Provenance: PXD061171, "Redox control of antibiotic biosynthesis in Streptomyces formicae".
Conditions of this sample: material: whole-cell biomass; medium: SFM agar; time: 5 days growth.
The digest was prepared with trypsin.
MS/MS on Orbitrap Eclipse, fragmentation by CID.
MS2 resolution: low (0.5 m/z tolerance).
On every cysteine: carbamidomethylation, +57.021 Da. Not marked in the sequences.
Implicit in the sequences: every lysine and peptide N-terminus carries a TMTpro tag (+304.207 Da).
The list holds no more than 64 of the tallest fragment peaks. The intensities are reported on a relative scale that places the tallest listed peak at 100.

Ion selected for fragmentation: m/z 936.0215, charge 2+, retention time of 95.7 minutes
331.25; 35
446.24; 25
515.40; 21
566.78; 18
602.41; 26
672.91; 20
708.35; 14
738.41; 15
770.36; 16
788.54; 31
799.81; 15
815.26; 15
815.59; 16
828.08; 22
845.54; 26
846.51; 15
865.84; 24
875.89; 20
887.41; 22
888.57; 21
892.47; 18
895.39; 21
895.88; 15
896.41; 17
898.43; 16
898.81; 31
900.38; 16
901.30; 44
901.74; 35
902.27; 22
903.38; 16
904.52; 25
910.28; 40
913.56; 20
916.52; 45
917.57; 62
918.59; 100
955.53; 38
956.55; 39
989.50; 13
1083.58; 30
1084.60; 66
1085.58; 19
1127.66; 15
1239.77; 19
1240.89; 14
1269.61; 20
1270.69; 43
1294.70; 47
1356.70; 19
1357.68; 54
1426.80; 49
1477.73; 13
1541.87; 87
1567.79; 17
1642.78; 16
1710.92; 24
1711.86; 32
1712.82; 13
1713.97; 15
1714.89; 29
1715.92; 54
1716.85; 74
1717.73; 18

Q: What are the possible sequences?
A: PLSWGAPLLADDGVR
Confidence: firm, 99%

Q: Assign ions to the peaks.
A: y3 (331.25), y4 (446.24), b2 (515.40), b3 (602.41), b4 (788.54), b5 (845.54), b5 isotope (846.51), b6-H2O (898.43), b6 (916.52), y9 (955.53), y11 (1083.58), b9 (1239.77), b9 isotope (1240.89), y12 (1269.61), y13 (1356.70)